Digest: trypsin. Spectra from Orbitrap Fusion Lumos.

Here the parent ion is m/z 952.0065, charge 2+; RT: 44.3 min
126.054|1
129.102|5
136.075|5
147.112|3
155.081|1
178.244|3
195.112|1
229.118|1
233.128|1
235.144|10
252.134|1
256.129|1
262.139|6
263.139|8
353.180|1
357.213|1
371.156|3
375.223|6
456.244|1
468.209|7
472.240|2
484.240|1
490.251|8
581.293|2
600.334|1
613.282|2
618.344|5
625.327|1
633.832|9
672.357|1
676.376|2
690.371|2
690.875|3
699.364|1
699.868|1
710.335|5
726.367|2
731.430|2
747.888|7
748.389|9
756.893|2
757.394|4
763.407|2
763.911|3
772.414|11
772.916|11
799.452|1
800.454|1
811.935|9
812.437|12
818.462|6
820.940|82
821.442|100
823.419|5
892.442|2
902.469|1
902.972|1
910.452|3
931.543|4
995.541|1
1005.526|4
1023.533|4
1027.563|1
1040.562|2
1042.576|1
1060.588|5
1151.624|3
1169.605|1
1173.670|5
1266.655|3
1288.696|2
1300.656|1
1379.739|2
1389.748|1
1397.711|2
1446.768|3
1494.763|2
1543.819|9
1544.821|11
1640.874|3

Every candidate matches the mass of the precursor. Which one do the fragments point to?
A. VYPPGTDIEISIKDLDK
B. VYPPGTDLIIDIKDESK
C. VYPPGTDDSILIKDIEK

It is A, VYPPGTDIEISIKDLDK. Matching b and y ions: 20 for A, 12 for B and 11 for C.

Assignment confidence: 0.99
Assigned peaks:
mz,ion
147.112,y1
262.139,y2
375.223,y3
490.251,y4
618.344,y5
731.430,y6
818.462,y7
931.543,y8
1060.588,y9
1173.670,y10
1288.696,y11
1389.748,y12
1446.768,y13
1543.819,y14
772.414,y14^2
1640.874,y15
820.940,y15^2
902.469,y16^2
263.139,b2
821.442,b15^2
129.102,y1-H2O
357.213,y3-H2O
472.240,y4-H2O
600.334,y5-H2O
800.454,y7-H2O
1042.576,y9-H2O
763.407,y14-H2O^2
811.935,y15-H2O^2
812.437,b15-H2O^2
235.144,a2
155.081,PG internal
195.112,PP internal
229.118,DI internal
252.134,PPG internal
256.129,PGT internal
353.180,PPGT internal
371.156,PGTD internal
468.209,PPGTD internal
484.240,PGTDI internal
581.293,PPGTDI internal
613.282,PGTDIE internal
136.075,Imm-Y
763.911,y14-H2O^2 iso1
772.916,y14^2 iso1
902.972,y16^2 iso1
1544.821,y14 iso1